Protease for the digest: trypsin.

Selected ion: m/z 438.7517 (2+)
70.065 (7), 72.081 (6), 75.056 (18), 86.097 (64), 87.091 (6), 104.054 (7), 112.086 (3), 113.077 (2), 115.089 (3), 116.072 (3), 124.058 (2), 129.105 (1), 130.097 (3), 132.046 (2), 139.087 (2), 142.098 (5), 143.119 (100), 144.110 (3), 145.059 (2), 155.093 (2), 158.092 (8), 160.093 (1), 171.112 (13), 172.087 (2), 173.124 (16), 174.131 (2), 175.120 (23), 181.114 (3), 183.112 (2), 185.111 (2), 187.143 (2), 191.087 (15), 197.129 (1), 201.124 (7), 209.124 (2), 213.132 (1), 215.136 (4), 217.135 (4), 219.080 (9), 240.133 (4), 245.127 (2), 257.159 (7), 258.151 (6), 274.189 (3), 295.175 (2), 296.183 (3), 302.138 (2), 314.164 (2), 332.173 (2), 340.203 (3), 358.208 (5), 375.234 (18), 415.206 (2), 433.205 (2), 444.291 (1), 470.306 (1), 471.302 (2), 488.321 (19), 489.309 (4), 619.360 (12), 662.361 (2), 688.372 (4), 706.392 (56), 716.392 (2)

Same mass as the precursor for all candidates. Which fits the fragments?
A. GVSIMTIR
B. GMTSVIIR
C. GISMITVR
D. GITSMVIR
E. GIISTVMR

C
Totals of matched b and y ions: 1 for A, 1 for B, 8 for C, 3 for D and 3 for E.

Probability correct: 0.99
Assignments: 72.08 is V immonium; 86.10 is L/I immonium; 104.05 is M immonium; 112.09 is R-NH3 immonium; 143.12 is a(2); 158.09 is y(1)-NH3; 171.11 is b(2); 175.12 is y(1); 183.11 is int(IS-H2O); 187.14 is int(IT-CO); 191.09 is int(SM-CO); 197.13 is int(IT-H2O); 201.12 is int(IS); 215.14 is int(IT); 219.08 is int(SM); 240.13 is b(3)-H2O; 257.16 is y(2)-NH3; 258.15 is b(3); 274.19 is y(2); 358.21 is y(3)-NH3; 375.23 is y(3); 433.21 is int(SMIT); 470.31 is y(4)-H2O; 471.30 is y(4)-NH3; 488.32 is y(4); 619.36 is y(5); 688.37 is y(6)-H2O; 706.39 is y(6)